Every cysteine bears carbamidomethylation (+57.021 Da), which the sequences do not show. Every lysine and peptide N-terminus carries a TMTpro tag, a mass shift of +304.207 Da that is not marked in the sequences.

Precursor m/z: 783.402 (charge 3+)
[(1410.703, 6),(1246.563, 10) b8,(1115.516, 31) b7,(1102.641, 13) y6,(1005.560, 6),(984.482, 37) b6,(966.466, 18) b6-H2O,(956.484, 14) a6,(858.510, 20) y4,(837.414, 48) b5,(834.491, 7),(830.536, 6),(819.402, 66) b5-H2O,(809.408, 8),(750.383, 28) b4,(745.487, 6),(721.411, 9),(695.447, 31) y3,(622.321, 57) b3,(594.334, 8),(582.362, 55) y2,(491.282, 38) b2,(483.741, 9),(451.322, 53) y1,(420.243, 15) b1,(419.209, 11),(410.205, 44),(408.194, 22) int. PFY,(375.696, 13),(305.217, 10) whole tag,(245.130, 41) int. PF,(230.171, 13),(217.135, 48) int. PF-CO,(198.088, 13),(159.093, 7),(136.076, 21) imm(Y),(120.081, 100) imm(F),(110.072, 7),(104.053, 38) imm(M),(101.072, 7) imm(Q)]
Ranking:
* DAMQSFMMPFYLMK (prob. 99%)
Chemical formula: C95[13C]14H168N18[15N]4O26S4; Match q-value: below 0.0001; Organism: Mus musculus; Order taken from the database: P9-F10

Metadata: Organism(s): Mus musculus. Medial prefrontal cortex lysed in SDS buffer with protease inhibitors, reduced with DTT, alkylated with iodoacetamide, acetone precipitated, digested, TMT labelled; LC-MS/MS on Orbitrap Fusion Lumos. Experimental condition: material: medial prefrontal cortex. Digestion of the proteins employed trypsin. The instrument used was Orbitrap Fusion Lumos.